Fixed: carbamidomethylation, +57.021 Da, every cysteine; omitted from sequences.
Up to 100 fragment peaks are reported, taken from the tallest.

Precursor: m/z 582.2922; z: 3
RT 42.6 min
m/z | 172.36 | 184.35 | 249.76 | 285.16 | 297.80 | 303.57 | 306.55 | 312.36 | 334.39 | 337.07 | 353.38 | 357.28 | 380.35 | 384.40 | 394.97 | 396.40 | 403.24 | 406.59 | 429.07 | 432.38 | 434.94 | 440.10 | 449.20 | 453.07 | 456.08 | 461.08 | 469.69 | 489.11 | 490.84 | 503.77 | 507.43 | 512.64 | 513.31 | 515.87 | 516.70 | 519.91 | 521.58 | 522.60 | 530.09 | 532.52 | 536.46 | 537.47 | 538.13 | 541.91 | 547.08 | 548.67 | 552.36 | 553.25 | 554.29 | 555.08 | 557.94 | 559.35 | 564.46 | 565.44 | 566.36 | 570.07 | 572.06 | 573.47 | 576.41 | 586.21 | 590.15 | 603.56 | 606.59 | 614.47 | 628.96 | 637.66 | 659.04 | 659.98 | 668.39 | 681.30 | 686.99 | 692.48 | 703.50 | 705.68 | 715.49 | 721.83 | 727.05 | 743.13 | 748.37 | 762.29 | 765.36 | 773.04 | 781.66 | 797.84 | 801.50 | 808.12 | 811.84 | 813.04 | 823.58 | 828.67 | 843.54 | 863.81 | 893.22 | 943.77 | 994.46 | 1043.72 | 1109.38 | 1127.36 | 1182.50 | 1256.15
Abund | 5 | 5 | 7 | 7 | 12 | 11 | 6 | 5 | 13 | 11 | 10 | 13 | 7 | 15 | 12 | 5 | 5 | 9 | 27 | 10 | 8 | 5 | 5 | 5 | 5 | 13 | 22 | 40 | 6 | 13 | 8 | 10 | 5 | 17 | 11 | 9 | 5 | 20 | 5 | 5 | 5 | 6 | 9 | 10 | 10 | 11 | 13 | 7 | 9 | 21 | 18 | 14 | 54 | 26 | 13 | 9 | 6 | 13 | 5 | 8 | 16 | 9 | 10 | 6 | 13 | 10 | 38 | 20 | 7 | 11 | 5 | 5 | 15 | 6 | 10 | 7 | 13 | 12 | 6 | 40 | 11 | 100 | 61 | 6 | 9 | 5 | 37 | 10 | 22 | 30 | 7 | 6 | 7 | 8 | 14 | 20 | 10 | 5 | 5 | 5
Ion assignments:
- 773.04: y13^2
- 489.11: y5
- 659.04: y11^2
- 429.07: b4
- 823.58: y14^2
- 515.87: y13^3
- 628.96: b10^2
- 765.36: y7
- 432.38: y4
- 1109.38: b9
- 715.49: y12^2
- 721.83: b12^2
- 285.16: y3-H2O
- 490.84: b8^2
Match: VTDLFEKFEFGEAGR
Conf.: 99%
PTMs: none | Formula: C80H117N19O25 | Error: +4.6 ppm | Share of listed intensity explained: 24% | Cleavages seen: 9 of 14 | Taxon: Trichococcus patagoniensis | Measured neutral mass: 1743.855 Da

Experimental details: organism=Trichococcus patagoniensis. Experimental condition: strain: DSM 18806T; material: cells; treatment: growth at 30 °C; extract: French press lysate, in-gel tryptic digest; fraction: gel slice a. Enzymatic digestion was performed using trypsin. Spectra were recorded on LTQ Orbitrap using CID fragmentation. Fragment tolerance: 0.5 m/z.